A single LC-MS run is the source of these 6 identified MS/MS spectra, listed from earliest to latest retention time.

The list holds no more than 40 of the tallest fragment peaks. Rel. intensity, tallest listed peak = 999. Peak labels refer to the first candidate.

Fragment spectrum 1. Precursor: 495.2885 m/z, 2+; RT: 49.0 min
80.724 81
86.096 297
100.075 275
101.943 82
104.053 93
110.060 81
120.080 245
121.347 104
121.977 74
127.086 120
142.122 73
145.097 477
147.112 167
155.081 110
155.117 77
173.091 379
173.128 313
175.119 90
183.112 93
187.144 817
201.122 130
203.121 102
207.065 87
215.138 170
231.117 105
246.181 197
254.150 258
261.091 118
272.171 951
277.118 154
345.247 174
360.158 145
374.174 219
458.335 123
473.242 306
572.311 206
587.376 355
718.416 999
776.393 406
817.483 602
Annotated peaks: 147.11 y1; 246.18 y2; 345.25 y3; 458.34 y4; 587.38 y5; 718.42 y6; 817.48 y7; 173.09 b2; 155.08 b2-H2O; 254.15 b3-H2O; 145.10 a2; 173.13 int TV-CO; 183.11 int TV-H2O; 201.12 int TV; 203.12 int VM-CO; 231.12 int VM; 261.09 int ME; 360.16 int VME; 374.17 int MEL; 473.24 int VMEL; 86.10 immonium L/I; 104.05 immonium M
Call: ATVMELVVK (0.99)
PTMs: none; Calculated mass: 988.5627 Da; Order not shown by the fragments: A1-T2

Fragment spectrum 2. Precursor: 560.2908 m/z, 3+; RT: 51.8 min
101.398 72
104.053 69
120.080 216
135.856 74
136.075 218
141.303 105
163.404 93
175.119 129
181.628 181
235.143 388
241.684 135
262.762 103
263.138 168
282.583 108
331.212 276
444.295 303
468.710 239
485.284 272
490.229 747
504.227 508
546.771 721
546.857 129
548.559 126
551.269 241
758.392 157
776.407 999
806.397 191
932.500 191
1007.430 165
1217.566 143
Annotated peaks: 175.12 y1; 331.21 y3; 444.30 y4; 776.41 y8; 932.50 y10; 758.39 y15 2+; 263.14 b2; 1217.57 b12-H2O; 235.14 a2; 104.05 immonium M; 136.08 immonium Y
Call: YVLDQQGVGGSMIGVR (0.90)
PTMs: none; Calculated mass: 1677.8508 Da; Order not shown by the fragments: L3-Q6, G7-V8, G9-M12, G14-V15

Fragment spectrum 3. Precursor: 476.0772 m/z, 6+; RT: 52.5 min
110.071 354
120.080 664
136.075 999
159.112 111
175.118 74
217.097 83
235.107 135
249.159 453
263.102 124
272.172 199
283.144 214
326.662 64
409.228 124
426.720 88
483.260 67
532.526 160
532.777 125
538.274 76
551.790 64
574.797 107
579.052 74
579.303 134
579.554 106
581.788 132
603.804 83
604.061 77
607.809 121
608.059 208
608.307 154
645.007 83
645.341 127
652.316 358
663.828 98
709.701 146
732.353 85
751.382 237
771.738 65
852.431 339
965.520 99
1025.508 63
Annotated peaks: 175.12 y1; 272.17 y2; 409.23 y3; 538.27 y4; 652.32 y5; 326.66 y5 2+; 751.38 y6; 852.43 y7; 426.72 y7 2+; 965.52 y8; 483.26 y8 2+; 551.79 y9 2+; 645.01 y16 3+; 709.70 y18 3+; 771.74 y20 3+; 249.16 a2; 235.11 int FD-CO; 263.10 int FD; 110.07 immonium H; 120.08 immonium F; 136.08 immonium Y; 645.34 y16 3+ 13C
Call: LYFDSVGHYSRPDVLHLTVNEHPR (0.99)
PTMs: none; Calculated mass: 2850.4202 Da; Order not shown by the fragments: L1-D4, S5-V6, G7-H8, Y9-L15

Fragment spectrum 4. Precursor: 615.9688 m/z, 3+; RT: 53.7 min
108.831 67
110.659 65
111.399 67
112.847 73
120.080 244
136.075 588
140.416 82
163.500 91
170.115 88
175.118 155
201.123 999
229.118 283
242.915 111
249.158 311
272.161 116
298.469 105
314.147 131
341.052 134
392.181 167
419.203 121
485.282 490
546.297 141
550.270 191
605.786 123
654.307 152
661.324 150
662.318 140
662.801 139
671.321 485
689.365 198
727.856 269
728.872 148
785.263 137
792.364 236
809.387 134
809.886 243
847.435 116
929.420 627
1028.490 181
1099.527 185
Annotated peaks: 175.12 y1; 546.30 y5; 661.32 y6; 792.36 y7; 929.42 y8; 1028.49 y9; 1099.53 y10; 550.27 y10 2+; 671.32 y12 2+; 727.86 y13 2+; 809.39 y14 2+; 229.12 b2; 392.18 b3; 605.79 y11-NH3 2+; 662.32 y12-H2O 2+; 662.80 y12-NH3 2+; 201.12 a2; 314.15 int NQA; 136.08 immonium Y; 809.89 y14 2+ 13C
Call: DLYINQAVHMDISGNR (0.99)
PTMs: none; Calculated mass: 1844.8839 Da; Order not shown by the fragments: D1-L2, N5-Q6, I12-N15

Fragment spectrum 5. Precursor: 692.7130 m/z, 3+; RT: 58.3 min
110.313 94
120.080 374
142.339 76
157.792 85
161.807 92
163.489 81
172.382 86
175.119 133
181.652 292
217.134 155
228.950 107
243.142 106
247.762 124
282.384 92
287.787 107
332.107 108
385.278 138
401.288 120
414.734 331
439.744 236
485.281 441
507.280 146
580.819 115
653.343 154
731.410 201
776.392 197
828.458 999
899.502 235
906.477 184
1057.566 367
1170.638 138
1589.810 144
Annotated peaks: 175.12 y1; 401.29 y3; 731.41 y6; 828.46 y7; 414.73 y7 2+; 899.50 y8; 1057.57 y10; 1170.64 y11; 653.34 b6; 906.48 b9; 217.13 a2; 120.08 immonium F
Call: FPGLTHPGVIGTAPSNELLR (0.90)
PTMs: none; Calculated mass: 2075.1164 Da; Order not shown by the fragments: F1-H6, P7-V9, G11-T12, S15-E17

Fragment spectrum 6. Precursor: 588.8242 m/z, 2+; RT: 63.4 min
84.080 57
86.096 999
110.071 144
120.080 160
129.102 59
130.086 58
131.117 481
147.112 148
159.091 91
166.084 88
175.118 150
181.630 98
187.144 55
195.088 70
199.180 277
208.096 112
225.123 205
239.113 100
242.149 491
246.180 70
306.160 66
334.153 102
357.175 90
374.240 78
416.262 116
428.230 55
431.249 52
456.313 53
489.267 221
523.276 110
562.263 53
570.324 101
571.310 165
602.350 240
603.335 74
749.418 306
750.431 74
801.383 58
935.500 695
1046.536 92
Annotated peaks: 147.11 y1; 246.18 y2; 374.24 y3; 489.27 y4; 602.35 y5; 749.42 y6; 935.50 y7; 242.15 b2; 428.23 b3; 129.10 y1-H2O; 130.09 y1-NH3; 1046.54 y8-NH3; 523.28 y8-H2O 2+; 225.12 b2-NH3; 306.16 int WF-CO; 334.15 int WF; 357.18 int LDQ; 562.26 int WFLD; 84.08 immonium K-NH3; 86.10 immonium L/I; 120.08 immonium F; 159.09 immonium W
Call: LQWFLDQVK (0.99)
PTMs: none; Calculated mass: 1175.6339 Da; Order not shown by the fragments: L1-Q2

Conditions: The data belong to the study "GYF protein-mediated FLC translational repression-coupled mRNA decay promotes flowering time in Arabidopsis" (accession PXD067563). Species of origin: Arabidopsis thaliana. Proteolytic enzyme: trypsin. Spectra were recorded on Orbitrap Eclipse using HCD fragmentation.